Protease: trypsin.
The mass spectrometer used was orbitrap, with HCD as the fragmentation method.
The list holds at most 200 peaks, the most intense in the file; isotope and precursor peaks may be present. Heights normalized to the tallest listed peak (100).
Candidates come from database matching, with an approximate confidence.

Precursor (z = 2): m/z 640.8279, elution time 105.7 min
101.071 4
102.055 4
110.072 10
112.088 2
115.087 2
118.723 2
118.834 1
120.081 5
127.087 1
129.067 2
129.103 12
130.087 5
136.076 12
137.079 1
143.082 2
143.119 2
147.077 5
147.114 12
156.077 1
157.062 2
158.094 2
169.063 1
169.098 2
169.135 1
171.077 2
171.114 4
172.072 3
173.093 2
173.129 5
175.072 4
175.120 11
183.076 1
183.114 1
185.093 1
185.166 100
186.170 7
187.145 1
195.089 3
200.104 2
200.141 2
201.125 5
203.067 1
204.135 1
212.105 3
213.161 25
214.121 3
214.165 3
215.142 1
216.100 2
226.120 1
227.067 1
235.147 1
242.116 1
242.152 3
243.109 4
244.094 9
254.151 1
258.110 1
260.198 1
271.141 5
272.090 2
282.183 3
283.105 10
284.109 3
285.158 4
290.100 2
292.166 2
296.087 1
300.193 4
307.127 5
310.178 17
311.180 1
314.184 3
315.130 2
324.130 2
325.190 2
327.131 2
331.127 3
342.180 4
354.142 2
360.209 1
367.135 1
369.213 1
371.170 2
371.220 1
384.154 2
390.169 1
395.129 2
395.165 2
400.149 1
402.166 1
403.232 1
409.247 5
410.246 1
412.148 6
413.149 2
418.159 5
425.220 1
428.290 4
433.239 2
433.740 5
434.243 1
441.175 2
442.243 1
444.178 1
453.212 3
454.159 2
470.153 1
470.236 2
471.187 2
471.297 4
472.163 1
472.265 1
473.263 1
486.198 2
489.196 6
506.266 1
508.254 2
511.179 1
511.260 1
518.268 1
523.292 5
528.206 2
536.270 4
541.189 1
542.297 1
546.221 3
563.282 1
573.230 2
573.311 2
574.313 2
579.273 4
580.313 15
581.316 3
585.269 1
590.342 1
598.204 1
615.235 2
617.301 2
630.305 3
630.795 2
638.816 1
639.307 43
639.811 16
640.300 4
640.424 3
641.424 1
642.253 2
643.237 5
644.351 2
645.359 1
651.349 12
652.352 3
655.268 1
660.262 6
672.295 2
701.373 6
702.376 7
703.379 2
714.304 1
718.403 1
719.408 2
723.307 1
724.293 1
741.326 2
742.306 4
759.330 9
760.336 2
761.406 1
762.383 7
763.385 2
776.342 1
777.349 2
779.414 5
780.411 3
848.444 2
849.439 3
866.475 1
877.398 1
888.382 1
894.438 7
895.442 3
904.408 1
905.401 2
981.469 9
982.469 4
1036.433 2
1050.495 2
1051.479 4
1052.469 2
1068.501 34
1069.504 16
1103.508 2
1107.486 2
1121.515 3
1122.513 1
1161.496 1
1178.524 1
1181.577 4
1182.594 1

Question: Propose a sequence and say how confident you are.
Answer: VISSDQAGNVYK - 99%

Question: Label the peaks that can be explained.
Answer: 101.07 [immonium Q] | 129.07 [internal AG] | 129.10 [y_1-H2O+] | 130.09 [y_1-NH3+] | 136.08 [immonium Y] | 137.08 [immonium Y iso1] | 147.08 [internal SS-CO] | 147.11 [y_1+] | 157.06 [internal SS-H2O] | 172.07 [internal GN] | 173.13 [internal IS-CO] | 175.07 [internal SS] | 183.11 [internal IS-H2O] | 185.17 [a_2+] | 186.17 [a_2+ iso1] | 200.10 [internal QA] | 201.13 [internal IS] | 203.07 [internal SD] | 213.16 [b_2+] | 214.12 [internal NV] | 214.17 [b_2+ iso1] | 216.10 [internal DQ-CO] | 243.11 [internal AGN] | 244.09 [internal DQ] | 271.14 [internal GNV] | 272.09 [internal SSD-H2O] | 282.18 [b_3-H2O+] | 290.10 [internal SSD] | 292.17 [y_2-H2O+] | 300.19 [b_3+] | 310.18 [y_2+] | 311.18 [y_2+ iso1] | 315.13 [internal DQA] | 331.13 [internal SDQ] | 342.18 [internal AGNV] | 369.21 [b_4-H2O+] | 371.17 [internal QAGN] | 402.17 [internal SDQA] | 409.25 [y_3+] | 410.25 [y_3+ iso1] | 418.16 [internal SSDQ] | 506.27 [y_4-NH3+] | 523.29 [y_4+] | 563.28 [y_5-NH3+] | 580.31 [y_5+] | 581.32 [y_5+ iso1] | 651.35 [y_6+] | 652.35 [y_6+ iso1] | 762.38 [y_7-NH3+] | 763.39 [y_7-NH3+ iso1] | 779.41 [y_7+] | 780.41 [y_7+ iso1] | 894.44 [y_8+] | 895.44 [y_8+ iso1] | 981.47 [y_9+] | 982.47 [y_9+ iso1] | 1050.50 [y_10-H2O+] | 1051.48 [y_10-NH3+] | 1068.50 [y_10+] | 1069.50 [y_10+ iso1] | 1181.58 [y_11+]